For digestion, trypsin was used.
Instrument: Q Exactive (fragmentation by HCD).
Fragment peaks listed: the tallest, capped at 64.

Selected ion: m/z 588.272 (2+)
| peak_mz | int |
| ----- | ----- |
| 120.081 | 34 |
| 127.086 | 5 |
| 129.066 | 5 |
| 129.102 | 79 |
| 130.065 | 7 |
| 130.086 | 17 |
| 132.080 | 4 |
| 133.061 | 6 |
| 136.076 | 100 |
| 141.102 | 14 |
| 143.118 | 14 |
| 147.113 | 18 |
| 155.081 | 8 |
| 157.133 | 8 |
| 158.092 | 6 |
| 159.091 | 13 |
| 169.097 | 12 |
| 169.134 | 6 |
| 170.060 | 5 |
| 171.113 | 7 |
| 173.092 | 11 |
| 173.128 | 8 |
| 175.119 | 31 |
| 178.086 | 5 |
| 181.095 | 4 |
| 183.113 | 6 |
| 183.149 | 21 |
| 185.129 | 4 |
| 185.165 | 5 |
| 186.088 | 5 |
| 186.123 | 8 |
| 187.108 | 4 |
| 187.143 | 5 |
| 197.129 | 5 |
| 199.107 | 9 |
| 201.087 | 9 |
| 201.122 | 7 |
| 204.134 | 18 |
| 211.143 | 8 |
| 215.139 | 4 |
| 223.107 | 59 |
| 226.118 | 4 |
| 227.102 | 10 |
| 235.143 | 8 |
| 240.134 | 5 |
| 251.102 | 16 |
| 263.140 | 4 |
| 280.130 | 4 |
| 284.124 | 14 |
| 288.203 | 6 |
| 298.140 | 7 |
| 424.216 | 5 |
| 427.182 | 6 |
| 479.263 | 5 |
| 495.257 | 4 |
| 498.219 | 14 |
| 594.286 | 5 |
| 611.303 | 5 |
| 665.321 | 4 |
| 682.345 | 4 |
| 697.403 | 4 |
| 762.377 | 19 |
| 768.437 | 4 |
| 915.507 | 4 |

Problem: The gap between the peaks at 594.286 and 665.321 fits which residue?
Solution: Observed 71.035, residue mass 71.037, matched to alanine (A).

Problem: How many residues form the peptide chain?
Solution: Length: 10 residues.

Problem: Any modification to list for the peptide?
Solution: No, there is none to report.

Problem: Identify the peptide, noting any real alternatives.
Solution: SYYPADFQGK
Reliability: 99%

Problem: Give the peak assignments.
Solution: 147.113: y1, 204.134: y2, 479.263: y4, 594.286: y5, 665.321: y6, 762.377: y7, 251.102: b2, 129.102: y1-18, 130.086: y1-17, 186.123: y2-18, 187.108: y2-17, 223.107: a2, 284.124: int. PAD, 120.081: immonium F, 136.076: immonium Y

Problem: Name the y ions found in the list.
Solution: y1, y2, y4, y5, y6 and y7.